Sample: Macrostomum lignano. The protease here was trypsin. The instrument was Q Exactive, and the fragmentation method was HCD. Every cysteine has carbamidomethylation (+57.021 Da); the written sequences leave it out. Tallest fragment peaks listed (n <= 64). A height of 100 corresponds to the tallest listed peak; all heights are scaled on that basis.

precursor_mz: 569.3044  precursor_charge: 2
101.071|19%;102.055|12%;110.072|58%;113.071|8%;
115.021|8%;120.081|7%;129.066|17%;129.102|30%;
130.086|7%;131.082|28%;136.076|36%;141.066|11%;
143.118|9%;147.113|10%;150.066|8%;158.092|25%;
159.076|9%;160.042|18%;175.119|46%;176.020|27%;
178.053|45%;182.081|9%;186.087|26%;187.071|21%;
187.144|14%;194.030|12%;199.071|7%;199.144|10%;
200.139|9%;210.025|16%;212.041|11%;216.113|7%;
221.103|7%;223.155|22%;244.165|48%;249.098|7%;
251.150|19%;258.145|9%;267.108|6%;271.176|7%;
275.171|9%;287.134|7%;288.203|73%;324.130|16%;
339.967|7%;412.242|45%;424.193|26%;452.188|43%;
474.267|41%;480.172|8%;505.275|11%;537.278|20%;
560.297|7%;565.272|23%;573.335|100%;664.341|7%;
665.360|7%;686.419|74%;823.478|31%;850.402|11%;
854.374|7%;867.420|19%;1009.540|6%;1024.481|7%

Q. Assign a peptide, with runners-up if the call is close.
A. GAGEHIVGELR
Confidence: 0.99

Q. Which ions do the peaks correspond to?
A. a2 at 101.071 | immonium E at 102.055 | immonium H at 110.072 | b2 at 129.066 | a3 at 158.092 | int. GE-CO at 159.076 | y1 at 175.119 | b3 at 186.087 | int. GE at 187.071 | int. HI-CO at 223.155 | int. EH-H2O at 249.098 | int. HI at 251.150 | int. EH at 267.108 | y2-NH3 at 271.176 | y2 at 288.203 | int. GEH at 324.130 | y7++ at 412.242 | a5 at 424.193 | b5 at 452.188 | y4 at 474.267 | y9++ at 505.275 | a6 at 537.278 | precursor-H2O++ at 560.297 | b6 at 565.272 | y5 at 573.335 | b7 at 664.341 | y6 at 686.419 | y7 at 823.478 | b9 at 850.402 | y9 at 1009.540

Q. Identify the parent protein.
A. Cubilin (A0A1I8IDT4), residues 1227 to 1237; it is shared, with other genes numbering 4.

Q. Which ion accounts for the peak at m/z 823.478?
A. The ion at m/z 823.478 is y7, corresponding to the last 7 residues (HIVGELR), charge 1+.

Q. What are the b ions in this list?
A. b2, b3, b5, b6, b7 and b9.

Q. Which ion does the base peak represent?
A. The peak at m/z 573.335 is the ion y5, which here means the last 5 residues (VGELR), charge 1+.